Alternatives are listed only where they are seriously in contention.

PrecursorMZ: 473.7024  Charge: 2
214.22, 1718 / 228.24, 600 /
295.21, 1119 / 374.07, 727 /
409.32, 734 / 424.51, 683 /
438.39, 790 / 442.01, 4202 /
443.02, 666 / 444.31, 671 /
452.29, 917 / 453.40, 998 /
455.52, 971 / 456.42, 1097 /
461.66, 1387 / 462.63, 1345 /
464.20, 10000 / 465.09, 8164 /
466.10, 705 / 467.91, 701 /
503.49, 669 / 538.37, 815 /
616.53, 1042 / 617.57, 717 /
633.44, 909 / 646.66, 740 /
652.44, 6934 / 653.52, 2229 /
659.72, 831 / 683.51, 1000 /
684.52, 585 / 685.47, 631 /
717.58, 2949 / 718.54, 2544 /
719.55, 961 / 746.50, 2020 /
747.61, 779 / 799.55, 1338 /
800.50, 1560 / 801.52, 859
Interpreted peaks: 652.44 -> y5 | 799.55 -> y6 +M(ox) | 295.21 -> b2 +FM(ox) | 685.47 -> b5 +NEF | 800.50 -> b6 +D | 538.37 -> y4 or b4 | 464.20 -> parent-H2O(2+) | 653.52 -> y5 isotope | 801.52 -> b6 isotope
Candidate sequences: {"FM(ox)NEFDK": "very high"}
Modified residues: oxidation on M2; Precursor error: +0.0 ppm; Matched intensity: 37%; Backbone bonds with an ion: 4 of 6; Observed mass: 945.390 Da

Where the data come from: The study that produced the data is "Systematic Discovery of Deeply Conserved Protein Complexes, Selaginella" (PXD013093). Species sampled: Selaginella moellendorffii. Proteolysis: trypsin. The instrument was Orbitrap Fusion Lumos. Fragment m/z values are accurate only to about 0.5.